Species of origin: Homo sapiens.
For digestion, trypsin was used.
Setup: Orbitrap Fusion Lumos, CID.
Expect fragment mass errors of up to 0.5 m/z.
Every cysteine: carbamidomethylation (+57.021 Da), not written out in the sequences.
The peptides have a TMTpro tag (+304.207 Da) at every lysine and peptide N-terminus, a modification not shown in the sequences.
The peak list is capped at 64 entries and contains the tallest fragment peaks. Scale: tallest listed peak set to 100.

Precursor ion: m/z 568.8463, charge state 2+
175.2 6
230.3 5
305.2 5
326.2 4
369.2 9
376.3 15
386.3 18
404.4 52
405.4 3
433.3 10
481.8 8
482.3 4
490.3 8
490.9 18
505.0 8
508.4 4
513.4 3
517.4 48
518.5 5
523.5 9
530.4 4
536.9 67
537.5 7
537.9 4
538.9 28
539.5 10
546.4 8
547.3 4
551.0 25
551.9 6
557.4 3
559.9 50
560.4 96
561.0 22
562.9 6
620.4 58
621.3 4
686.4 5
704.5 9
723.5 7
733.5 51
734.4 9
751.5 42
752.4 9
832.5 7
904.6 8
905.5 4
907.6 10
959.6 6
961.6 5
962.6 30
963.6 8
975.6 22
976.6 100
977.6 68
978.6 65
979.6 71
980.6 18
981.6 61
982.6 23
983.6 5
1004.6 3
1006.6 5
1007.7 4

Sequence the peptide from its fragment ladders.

The precursor is at m/z 568.8463, its charge is 2+, and its neutral mass is 1135.678 Da.

y series (read from the C-terminus; start 19.018, water plus a proton):
y1 175.2: +156.2 = R
y3 386.3: +211.1 = a mass that would fit N + P
y4 523.5: +137.2 = H
y5 620.4: +96.9 = P
y6 733.5: +113.1 = L/I
How far from the last y ion to MH+? 403.2 = V with the terminal +304.21

b ladder as read from the N-terminus, with a proton (1.007) as the base:
b1 404.4: +403.4 = V with the terminal +304.21
b2 517.4: +113.0 = L/I
b4 751.5: +234.1 = a mass that would fit A + Y, or F + S, or H + P, or M(+15.99) + S
b6 962.6: +211.1 = a mass that would fit N + P
Spacing between the final b ion and MH+ minus water: 156.1 = R

That gives VLPH<211.1>R; these steps do not settle the rest. Mass does not tell L from I, so L stands for either.

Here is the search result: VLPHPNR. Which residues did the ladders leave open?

- PN: calculated 211.096, observed 211.1
Whole peptide: calculated 1135.679 Da, measured 1135.678.

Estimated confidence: almost certain
Interpreted peaks:
175.2 y1
369.2 y3-NH3
376.3 a1
386.3 y3
404.4 b1
405.4 b1 iso1
481.8 b6++
517.4 b2
518.5 b2 iso1
523.5 y4
559.9 p-H2O++
620.4 y5
621.3 y5 iso1
733.5 y6
734.4 y6 iso1
751.5 b4
752.4 b4 iso1
962.6 b6
963.6 b6 iso1